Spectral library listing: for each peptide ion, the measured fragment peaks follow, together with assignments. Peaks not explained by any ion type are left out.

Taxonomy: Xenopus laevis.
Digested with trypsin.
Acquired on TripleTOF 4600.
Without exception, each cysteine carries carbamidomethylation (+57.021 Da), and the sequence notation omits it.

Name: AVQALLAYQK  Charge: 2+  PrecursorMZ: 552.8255
-----
313.188 = 283 (int QAL)
370.217 = 344 (b4)
438.234 = 268 (y3)
492.254 = 262 (y4-NH3)
509.279 = 894 (y4)
622.356 = 328 (y5)
735.447 = 805 (y6)
806.493 = 1000 (y7)
917.526 = 670 (y8-NH3)
934.535 = 612 (y8)
-----
Probability correct: 0.99

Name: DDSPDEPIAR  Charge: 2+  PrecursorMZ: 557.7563
-----
203.066 = 84 (a2)
231.060 = 133 (b2)
342.129 = 55 (int PDE)
456.295 = 477 (y4)
567.333 = 46 (y5-H2O)
585.336 = 277 (y5)
641.208 = 46 (b6-H2O)
700.362 = 287 (y6)
780.400 = 35 (y7-NH3)
797.424 = 1000 (y7)
866.448 = 87 (y8-H2O)
884.450 = 168 (y8)
-----
Probability correct: 0.99